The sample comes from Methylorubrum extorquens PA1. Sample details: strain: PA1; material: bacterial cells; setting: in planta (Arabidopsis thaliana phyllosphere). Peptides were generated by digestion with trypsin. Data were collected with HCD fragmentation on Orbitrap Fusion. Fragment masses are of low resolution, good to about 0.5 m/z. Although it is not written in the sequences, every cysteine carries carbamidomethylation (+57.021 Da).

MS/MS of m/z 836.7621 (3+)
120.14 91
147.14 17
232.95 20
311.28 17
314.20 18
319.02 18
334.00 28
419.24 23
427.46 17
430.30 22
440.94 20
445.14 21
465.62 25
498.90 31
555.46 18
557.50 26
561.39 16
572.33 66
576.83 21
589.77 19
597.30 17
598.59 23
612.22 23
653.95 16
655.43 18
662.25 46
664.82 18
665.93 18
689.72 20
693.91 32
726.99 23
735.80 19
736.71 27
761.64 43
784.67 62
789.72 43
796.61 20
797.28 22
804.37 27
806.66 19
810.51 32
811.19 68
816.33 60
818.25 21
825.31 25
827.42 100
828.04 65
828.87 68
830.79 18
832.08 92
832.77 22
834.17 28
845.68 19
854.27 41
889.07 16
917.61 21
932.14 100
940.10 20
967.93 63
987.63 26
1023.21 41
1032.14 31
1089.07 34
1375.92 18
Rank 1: ADFIQAGVGQFGSGWAWLAVKDGK
Certainty: 0.90
Formula: C117H170N30O32
Explained intensity: 26%
Backbone bonds with an ion: 8 of 23
From protein: Superoxide dismutase (sodB, A0A1S1P2J3)
Location: 112-135
Species: Methylorubrum extorquens
Measured neutral mass: 2507.264 Da
Order not fixed by the main ion series: A1-F3, I4-Q5, G7-V8, Q10-A16, W17-K21, D22-G23
Annotated peaks: 932.14 is y18(2+) | 120.14 is imm(F) | 967.93 is y19(2+) | 761.64 is y14(2+) or b15(2+) | 854.27 is y16(2+) | 334.00 is b3 | 987.63 is y9 or b10 | 825.31 is y15(2+) | 419.24 is a4 | 430.30 is y4-17 or b9(2+) | 797.28 is b16(2+) | 319.02 is y3 | 830.79 is precursor-18(3+) | 147.14 is y1